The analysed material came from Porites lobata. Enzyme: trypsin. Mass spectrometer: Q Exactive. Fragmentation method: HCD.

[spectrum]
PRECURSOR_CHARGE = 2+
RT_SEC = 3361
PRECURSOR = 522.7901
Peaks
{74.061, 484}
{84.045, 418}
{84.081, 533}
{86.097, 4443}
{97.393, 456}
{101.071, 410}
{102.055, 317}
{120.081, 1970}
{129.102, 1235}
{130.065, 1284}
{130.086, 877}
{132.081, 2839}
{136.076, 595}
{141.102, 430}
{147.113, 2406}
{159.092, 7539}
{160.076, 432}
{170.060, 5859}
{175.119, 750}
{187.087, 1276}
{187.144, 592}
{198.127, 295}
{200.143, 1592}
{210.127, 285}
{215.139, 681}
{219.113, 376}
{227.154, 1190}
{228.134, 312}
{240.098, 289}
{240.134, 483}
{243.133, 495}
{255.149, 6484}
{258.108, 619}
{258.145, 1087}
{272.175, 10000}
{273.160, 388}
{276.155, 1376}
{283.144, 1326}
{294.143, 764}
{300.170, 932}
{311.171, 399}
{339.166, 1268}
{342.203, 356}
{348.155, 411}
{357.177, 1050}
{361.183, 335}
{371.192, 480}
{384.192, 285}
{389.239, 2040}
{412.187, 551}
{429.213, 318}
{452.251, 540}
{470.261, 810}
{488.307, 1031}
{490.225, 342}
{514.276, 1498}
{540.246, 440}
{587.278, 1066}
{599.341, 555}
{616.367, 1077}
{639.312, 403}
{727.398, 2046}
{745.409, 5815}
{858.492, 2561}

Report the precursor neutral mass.
1043.566 Da, the result of (m/z minus 1.00728) times 2.

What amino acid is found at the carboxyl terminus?
Residue: lysine (K).

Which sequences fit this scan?
WIEQVLEK
Chance of being right: 99%

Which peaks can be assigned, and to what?
147.113 [y1] | 276.155 [y2] | 389.239 [y3] | 488.307 [y4] | 616.367 [y5] | 745.409 [y6] | 858.492 [y7] | 300.170 [b2] | 429.213 [b3] | 129.102 [y1-H2O] | 130.086 [y1-NH3] | 258.145 [y2-H2O] | 599.341 [y5-NH3] | 727.398 [y6-H2O] | 540.246 [b4-NH3] | 639.312 [b5-NH3] | 272.175 [a2] | 514.276 [prec-NH3^2] | 215.139 [internal IE-CO] | 228.134 [internal QV] | 240.098 [internal EQ-H2O] | 243.133 [internal IE] | 258.108 [internal EQ] | 339.166 [internal EQV-H2O] | 342.203 [internal VLE] | 357.177 [internal EQV] | 371.192 [internal IEQ] | 470.261 [internal IEQV] | 84.045 [imm E-H2O] | 84.081 [imm K-NH3] | 86.097 [imm L/I] | 101.071 [imm Q] | 102.055 [imm E] | 159.092 [imm W]

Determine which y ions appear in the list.
y1, y2, y3, y4, y5, y6 and y7.